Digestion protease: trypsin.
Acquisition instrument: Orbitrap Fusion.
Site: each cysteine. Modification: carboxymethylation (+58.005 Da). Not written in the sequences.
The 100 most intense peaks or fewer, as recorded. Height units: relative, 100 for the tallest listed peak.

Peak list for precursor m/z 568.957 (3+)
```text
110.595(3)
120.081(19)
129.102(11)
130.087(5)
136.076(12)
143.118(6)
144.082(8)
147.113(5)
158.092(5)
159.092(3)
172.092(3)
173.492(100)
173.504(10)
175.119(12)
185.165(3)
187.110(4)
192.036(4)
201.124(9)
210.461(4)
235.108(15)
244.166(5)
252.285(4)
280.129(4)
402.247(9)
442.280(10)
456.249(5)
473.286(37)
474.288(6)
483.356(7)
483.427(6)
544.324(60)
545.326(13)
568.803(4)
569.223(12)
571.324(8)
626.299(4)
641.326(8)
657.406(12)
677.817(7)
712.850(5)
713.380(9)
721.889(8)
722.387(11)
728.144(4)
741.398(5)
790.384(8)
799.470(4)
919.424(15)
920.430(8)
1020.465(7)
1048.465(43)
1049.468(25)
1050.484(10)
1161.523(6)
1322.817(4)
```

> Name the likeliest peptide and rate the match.
1. DFLREEEEIAAQVR | almost certain, 99%

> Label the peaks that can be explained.
175.119 → y1
402.247 → y3
473.286 → y4
544.324 → y5
657.406 → y6
721.889 → y12^2
790.384 → b6
919.424 → b7
1048.465 → b8
158.092 → y1-17
713.380 → y12-17^2
235.108 → a2
1020.465 → a8
120.081 → imm. F
474.288 → y4 M+1
545.326 → y5 M+1
722.387 → y12^2 M+1
920.430 → b7 M+1
1049.468 → b8 M+1